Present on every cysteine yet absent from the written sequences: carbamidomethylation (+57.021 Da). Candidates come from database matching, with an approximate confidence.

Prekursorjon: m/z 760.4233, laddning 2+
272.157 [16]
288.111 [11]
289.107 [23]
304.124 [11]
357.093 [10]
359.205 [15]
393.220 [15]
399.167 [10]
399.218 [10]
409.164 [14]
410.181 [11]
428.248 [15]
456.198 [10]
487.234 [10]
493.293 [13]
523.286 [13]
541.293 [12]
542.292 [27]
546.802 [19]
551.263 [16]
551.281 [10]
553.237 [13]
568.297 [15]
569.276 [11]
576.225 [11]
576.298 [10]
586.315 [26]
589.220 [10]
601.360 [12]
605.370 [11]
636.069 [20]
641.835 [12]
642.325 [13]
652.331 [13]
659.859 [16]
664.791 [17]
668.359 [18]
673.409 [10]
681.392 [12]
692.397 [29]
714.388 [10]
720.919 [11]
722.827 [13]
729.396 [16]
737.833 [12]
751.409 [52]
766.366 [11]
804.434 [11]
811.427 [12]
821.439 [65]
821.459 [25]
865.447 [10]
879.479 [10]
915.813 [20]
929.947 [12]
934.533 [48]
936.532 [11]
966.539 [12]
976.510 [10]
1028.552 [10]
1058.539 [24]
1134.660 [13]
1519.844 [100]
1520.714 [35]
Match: LASNSLLESLVFAR
Conf.: almost certain, 99%
Mods: none
Explained intensity: 31%
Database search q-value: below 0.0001
Precursor neutral mass: 1518.832 Da
Residues whose order the peaks leave open: L1-A2, N4-L6, F12-R14
Interpreted peaks: 393.220: y3 | 605.370: y5 | 692.397: y6 | 821.439: y7 | 934.533: y8 | 668.359: y12 2+ | 272.157: b3 | 586.315: b6 | 1028.552: b10 | 456.198: b5-NH3 | 568.297: b6-H2O | 681.392: b7-H2O | 751.409: parent-H2O 2+ | 428.248: int NSLL

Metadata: The peptides come from proteins digested with trypsin.